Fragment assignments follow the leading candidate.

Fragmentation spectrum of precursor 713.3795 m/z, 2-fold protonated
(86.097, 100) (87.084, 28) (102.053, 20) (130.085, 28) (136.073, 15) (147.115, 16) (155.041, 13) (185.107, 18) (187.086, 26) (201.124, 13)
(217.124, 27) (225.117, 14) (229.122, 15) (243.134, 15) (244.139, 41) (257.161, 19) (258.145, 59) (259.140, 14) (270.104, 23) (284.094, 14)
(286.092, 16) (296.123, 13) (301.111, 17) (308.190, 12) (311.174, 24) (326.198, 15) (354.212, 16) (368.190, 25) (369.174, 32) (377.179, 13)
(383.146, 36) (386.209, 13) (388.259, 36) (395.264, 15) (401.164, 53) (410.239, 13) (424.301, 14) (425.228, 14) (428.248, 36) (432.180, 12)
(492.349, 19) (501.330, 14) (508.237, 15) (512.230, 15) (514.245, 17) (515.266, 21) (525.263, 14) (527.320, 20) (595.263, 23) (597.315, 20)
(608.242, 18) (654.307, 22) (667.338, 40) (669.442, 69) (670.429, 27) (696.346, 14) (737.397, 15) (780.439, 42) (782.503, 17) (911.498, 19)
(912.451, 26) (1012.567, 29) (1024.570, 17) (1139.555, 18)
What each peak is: y1 +K at 147.12, y3 +LQ at 388.26, y4 +I at 501.33, y6 +PA at 669.44, y7 +L at 782.50, y9 +DD at 1012.57, b4 at 301.11, y1-NH3 at 130.09, y2-H2O at 257.16, y2-NH3 at 258.15, internal LPAI at 395.26, internal GIDD at 401.16, immonium L/I at 86.10, immonium E at 102.05
Top hit: GGEGIDDLPAILQK
Confidence: 0.99
Modified residues: none
Mass error: -4.7 ppm
Matched intensity: 33%
Cleavages seen: 7 of 13
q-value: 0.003
From protein: Cilia- and flagella-associated protein 206 (LOC410601, A0A7M7MVE7)
Position in protein: 193-206
Species: Apis mellifera
Neutral mass: 1424.744 Da
Order not fixed by the main ion series: G1-G4, P9-A10, L12-Q13

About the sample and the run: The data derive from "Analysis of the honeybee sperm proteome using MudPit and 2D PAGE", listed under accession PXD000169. The sample material stems from Apis mellifera. Conditions of this sample: material: sperm; time: adult male, 2-3 weeks after emergence; method: MudPIT, strong cation exchange then C18, Agilent QTOF. Digestion protease: trypsin.